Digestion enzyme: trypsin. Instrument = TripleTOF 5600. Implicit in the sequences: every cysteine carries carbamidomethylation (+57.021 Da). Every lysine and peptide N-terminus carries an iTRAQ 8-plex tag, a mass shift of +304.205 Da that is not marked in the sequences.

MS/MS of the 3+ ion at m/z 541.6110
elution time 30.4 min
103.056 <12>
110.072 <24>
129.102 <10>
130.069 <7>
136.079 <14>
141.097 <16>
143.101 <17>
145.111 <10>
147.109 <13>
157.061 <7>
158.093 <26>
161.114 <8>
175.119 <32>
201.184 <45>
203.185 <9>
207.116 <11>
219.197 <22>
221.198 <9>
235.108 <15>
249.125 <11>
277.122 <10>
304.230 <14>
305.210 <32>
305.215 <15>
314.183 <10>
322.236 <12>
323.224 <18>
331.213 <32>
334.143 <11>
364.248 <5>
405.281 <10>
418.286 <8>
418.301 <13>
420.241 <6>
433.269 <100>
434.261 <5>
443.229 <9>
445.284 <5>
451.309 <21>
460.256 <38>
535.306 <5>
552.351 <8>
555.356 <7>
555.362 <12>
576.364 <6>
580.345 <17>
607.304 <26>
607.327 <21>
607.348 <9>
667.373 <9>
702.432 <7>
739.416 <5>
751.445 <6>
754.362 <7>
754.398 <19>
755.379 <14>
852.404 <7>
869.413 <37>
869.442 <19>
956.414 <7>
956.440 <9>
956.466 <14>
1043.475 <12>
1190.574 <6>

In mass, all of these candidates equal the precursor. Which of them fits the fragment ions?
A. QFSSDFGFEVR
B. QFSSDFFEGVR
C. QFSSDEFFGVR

B, peptide QFSSDFFEGVR.

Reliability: highly likely
Fragment matches:
y1-NH3+: 158.093
y1+: 175.119
internal FS: 235.108
whole tag: 305.215
y3-NH3+: 314.183
y3+: 331.213
a1+: 405.281
b1+: 433.269
y4-NH3+: 443.229
y4+: 460.256
a2+: 552.351
b2+: 580.345
y5+: 607.327
b3+: 667.373
b4+: 754.398
b5-NH3+: 852.404
y7+: 869.413
b5+: 869.442
y8+: 956.440
y9+: 1043.475